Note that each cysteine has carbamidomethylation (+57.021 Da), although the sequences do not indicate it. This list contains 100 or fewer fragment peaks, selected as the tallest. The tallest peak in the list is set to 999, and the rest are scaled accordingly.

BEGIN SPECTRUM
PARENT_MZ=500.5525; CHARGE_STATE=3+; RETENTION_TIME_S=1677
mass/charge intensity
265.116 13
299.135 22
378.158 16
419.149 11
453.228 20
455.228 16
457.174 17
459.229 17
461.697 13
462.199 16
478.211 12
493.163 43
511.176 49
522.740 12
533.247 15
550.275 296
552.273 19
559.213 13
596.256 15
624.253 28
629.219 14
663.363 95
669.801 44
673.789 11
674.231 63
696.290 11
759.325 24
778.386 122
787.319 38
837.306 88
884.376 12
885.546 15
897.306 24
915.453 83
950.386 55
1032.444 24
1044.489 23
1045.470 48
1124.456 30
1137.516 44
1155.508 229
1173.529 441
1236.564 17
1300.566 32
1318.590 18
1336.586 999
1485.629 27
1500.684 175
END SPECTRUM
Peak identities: {"453.23": "y3", "550.28": "y4", "663.36": "y5", "778.39": "y6", "915.45": "y7", "1044.49": "y8", "522.74": "y8++", "1173.53": "y9", "1336.59": "y10", "837.31": "b6", "419.15": "b6++", "950.39": "b7", "533.25": "y4-NH3", "1155.51": "y9-H2O", "1318.59": "y10-H2O", "299.14": "a2", "511.18": "EEHD internal", "559.21": "YEEH internal"}
First choice: YYEEHDLPFMR
How sure: 99%
Monoisotopic mass: 1498.6551 Da | Error: -12.9 ppm | Intensity explained: 75% | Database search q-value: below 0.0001 | Protein's organism: Periconia digitata | Residues the ladder does not order: F9-R11

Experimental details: Sample species: Periconia digitata. Experimental condition: strain: Y3 (CNCM I-4278); material: mycelium. Enzymatic digestion was performed using trypsin. The instrument in this experiment was timsTOF Pro.